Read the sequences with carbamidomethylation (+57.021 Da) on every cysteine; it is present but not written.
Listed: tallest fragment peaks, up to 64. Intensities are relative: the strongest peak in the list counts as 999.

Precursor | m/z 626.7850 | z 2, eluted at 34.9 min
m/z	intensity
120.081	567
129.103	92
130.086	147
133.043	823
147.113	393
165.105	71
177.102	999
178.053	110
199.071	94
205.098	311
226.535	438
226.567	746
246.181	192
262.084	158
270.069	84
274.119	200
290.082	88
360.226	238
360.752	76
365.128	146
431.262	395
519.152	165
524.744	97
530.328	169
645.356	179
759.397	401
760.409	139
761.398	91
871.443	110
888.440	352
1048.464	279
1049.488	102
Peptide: GFCENDVANVK
Reliability: 99%
Modifications: only the fixed ones
Mass error: +0.0 ppm
Explained intensity: 73%
Bonds covered: 9 of 10
Protein: Sulfur relay protein TusB/DsrH (Ferpe_0827, H9UBQ0)
Neutral mass: 1251.555 Da
Stretches of unproven order: G1-F2
Matched peaks: [(177.102, "a2+"), (133.043, "imm C(cam)"), (120.081, "imm F"), (759.397, "y7+"), (431.262, "y4+"), (147.113, "y1+"), (888.440, "y8+"), (205.098, "b2+"), (1048.464, "y9+"), (360.226, "y3+"), (246.181, "y2+"), (645.356, "y6+"), (530.328, "y5+"), (519.152, "internal CEND"), (262.084, "internal CE-CO"), (130.086, "y1-NH3+"), (365.128, "b3+"), (524.744, "y9++"), (129.103, "y1-H2O+"), (290.082, "internal CE")]

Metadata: Species sampled: Fervidobacterium pennivorans DSM 9078. Conditions of this sample: strain: DSM 9078; genome: CP003260. Protease: trypsin. Data acquired on Orbitrap Exploris 480.